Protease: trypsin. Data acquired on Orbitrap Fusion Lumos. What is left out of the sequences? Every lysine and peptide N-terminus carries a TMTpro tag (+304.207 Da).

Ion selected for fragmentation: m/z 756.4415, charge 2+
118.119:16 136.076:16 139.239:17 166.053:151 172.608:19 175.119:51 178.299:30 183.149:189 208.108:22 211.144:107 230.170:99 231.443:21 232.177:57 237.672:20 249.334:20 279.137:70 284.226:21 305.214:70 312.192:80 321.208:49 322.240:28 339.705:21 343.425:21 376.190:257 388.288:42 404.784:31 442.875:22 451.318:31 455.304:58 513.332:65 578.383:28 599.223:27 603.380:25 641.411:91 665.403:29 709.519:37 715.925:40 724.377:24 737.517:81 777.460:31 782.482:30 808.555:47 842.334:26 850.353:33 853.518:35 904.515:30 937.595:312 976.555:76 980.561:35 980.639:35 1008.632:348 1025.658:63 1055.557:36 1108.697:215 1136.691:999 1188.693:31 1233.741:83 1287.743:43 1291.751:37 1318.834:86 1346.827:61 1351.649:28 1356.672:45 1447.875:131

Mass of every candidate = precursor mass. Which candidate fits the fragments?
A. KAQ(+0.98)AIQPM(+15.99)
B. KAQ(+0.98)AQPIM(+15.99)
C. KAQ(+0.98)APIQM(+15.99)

B, which is KAQ(+0.98)AQPIM(+15.99).

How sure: firm, 99%
Peak assignments: 166.053 (y1); 279.137 (y2); 376.190 (y3); 737.517 (b1); 808.555 (b2); 937.595 (b3); 1008.632 (b4); 1136.691 (b5); 1233.741 (b6); 1346.827 (b7); 312.192 (y3-CH4SO); 665.403 (b7-NH3^2); 709.519 (a1); 980.639 (a4); 1108.697 (a5); 1318.834 (a7); 183.149 (internal PI-CO); 211.144 (internal PI); 305.214 (tag ion)